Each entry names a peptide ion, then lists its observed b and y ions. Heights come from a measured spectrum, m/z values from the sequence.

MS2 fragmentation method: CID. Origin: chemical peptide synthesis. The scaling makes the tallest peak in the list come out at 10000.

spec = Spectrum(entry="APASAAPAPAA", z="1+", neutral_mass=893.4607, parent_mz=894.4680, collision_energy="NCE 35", peaks=[(823.431, 400, "y10"), (805.420, 10000, "b10"), (734.383, 3899, "b9"), (726.378, 3101, "y9"), (655.341, 4800, "y8"), (637.330, 8701, "b8"), (566.293, 9399, "b7"), (469.241, 200, "b6"), (398.203, 800, "b5"), (329.182, 800, "y4"), (327.166, 600, "b4")])

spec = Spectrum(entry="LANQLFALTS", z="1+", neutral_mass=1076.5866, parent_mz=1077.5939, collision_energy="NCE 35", peaks=[(972.551, 6704, "b9"), (964.510, 118, "y9"), (893.473, 471, "y8"), (871.504, 10000, "b8"), (779.430, 353, "y7"), (758.420, 3176, "b7"), (687.382, 1294, "b6"), (651.371, 235, "y6"), (540.314, 588, "b5")])

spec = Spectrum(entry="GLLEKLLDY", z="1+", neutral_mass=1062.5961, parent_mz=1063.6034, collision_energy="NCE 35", peaks=[(893.498, 400, "y7"), (882.529, 10000, "b8"), (780.414, 500, "y6"), (767.503, 5698, "b7"), (654.419, 3401, "b6"), (651.371, 600, "y5"), (541.334, 600, "b5"), (523.276, 100, "y4"), (413.239, 500, "b4")])

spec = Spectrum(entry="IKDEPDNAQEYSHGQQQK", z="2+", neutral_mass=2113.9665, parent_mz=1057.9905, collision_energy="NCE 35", peaks=[(1712.751, 469, "b15"), (1629.725, 5000, "y14"), (1527.671, 2344, "b13"), (1417.646, 10000, "y12"), (1390.612, 1094, "b12"), (1303.580, 3125, "b11"), (1232.565, 1250, "y10"), (1140.517, 3594, "b10"), (1104.507, 625, "y9"), (1011.474, 5000, "b9"), (984.938, 2969, "b17^2"), (975.464, 5781, "y8"), (937.401, 7812, "y16^2"), (920.908, 1719, "b16^2"), (883.416, 1094, "b8"), (879.888, 2812, "y15^2"), (856.879, 1250, "b15^2"), (815.366, 3750, "y14^2"), (812.401, 6406, "y7"), (766.840, 1250, "y13^2"), (725.369, 1719, "y6"), (709.326, 469, "y12^2"), (698.336, 3125, "b6"), (695.810, 938, "b12^2"), (588.310, 2656, "y5"), (486.256, 1562, "b4"), (357.213, 625, "b3")])

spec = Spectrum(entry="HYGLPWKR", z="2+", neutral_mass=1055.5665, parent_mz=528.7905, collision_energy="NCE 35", peaks=[(919.515, 4092, "y7"), (882.462, 1591, "b7"), (756.452, 10000, "y6"), (754.367, 682, "b6"), (699.430, 682, "y5"), (586.346, 4092, "y4"), (489.293, 1591, "y3"), (471.235, 2842, "b4"), (460.261, 4204, "y7^2"), (441.735, 795, "b7^2"), (378.729, 341, "y6^2"), (358.151, 454, "b3"), (350.219, 341, "y5^2"), (303.214, 341, "y2"), (301.130, 5112, "b2"), (293.677, 227, "y4^2"), (284.648, 454, "b5^2"), (175.119, 909, "y1")])